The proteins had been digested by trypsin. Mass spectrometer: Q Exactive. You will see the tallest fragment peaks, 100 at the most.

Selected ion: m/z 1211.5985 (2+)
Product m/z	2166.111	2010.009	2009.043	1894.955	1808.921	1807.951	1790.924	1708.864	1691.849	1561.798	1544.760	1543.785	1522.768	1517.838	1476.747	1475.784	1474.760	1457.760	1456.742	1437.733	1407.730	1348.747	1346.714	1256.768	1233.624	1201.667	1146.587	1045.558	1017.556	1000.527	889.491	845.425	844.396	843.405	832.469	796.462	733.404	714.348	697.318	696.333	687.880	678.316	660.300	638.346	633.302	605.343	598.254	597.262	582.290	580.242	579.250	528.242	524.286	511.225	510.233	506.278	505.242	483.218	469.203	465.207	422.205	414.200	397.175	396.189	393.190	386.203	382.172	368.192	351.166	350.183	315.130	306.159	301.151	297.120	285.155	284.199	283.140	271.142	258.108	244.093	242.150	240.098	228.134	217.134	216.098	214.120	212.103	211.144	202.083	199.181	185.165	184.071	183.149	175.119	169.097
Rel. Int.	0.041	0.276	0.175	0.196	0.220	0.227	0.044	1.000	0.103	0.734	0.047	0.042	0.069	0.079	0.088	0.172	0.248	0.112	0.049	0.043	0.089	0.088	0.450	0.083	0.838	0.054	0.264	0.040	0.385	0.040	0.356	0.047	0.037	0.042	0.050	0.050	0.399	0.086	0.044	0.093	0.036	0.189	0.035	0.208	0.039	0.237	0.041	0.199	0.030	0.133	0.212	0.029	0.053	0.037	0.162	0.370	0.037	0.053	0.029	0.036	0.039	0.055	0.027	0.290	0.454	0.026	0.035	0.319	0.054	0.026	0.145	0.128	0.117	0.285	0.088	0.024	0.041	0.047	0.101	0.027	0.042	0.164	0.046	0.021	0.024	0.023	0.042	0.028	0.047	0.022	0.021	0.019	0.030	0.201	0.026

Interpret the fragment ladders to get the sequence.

The precursor at m/z 1211.5985 with charge 2+ has a neutral mass of 2421.182 Da.

y ions, from the C-terminus, starting at water plus a proton (19.018):
y1 175.119: +156.101 = R
y2 306.159: +131.040 = M
y3 393.190: +87.031 = S
y4 506.278: +113.088 = L/I
y5 605.343: +99.065 = V
y6 733.404: +128.061 = Q
y7 832.469: +99.065 = V
y8 889.491: +57.022 = G
y9 1017.556: +128.065 = Q
y10 1146.587: +129.031 = E
y11 1233.624: +87.037 = S
y12 1346.714: +113.090 = L/I
y13 1474.760: +128.046 = Q
y14 1561.798: +87.038 = S
y15 1708.864: +147.066 = F
y16 1807.951: +99.087 = V
Intact peptide (MH+) less the final y ion: 614.24 = a gap of unknown composition

b series, read from the N-terminus, starting from a proton (1.007):
b2 258.108: +257.101 = a gap (could be A + W, or E + Q, in either order)
b3 315.130: +57.022 = G
b4 414.200: +99.070 = V
b5 528.242: +114.042 = N
b7 714.348: +186.106 = a gap (could be S + V, in either order)

Between the cleavages of b 528.242 and y 1807.951, by the precursor mass: 87.00 = S

Combined: [257.101 Da]GVNSVFSQLSEQGVQVLSMR. These steps give only the mass of each gap. L = Leu or Ile.

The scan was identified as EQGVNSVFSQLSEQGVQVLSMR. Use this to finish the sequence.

257.101: EQ, 257.101 by calculation
Total: 2421.196 Da calculated, 2421.182 Da from the precursor.

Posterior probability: 0.90
Interpreted peaks: 175.119: y1 | 306.159: y2 | 393.190: y3 | 506.278: y4 | 605.343: y5 | 733.404: y6 | 832.469: y7 | 889.491: y8 | 1017.556: y9 | 1146.587: y10 | 1233.624: y11 | 1346.714: y12 | 1474.760: y13 | 1561.798: y14 | 1708.864: y15 | 1807.951: y16 | 1894.955: y17 | 258.108: b2 | 315.130: b3 | 414.200: b4 | 528.242: b5 | 714.348: b7 | 1000.527: y9-NH3 | 1456.742: y13-H2O | 1457.760: y13-NH3 | 1543.785: y14-H2O | 1544.760: y14-NH3 | 1691.849: y15-NH3 | 1790.924: y16-NH3 | 240.098: b2-H2O | 297.120: b3-H2O | 396.189: b4-H2O | 397.175: b4-NH3 | 510.233: b5-H2O | 597.262: b6-H2O | 598.254: b6-NH3 | 696.333: b7-H2O | 697.318: b7-NH3 | 843.405: b8-H2O | 386.203: a4 | 184.071: int(NS-H2O) | 202.083: int(NS) | 214.120: int(VN) | 216.098: int(SQ) | 228.134: int(VQ) | 242.150: int(QL) | 271.142: int(GVN) | 283.140: int(VNS-H2O) | 285.155: int(QGV) | 301.151: int(VNS)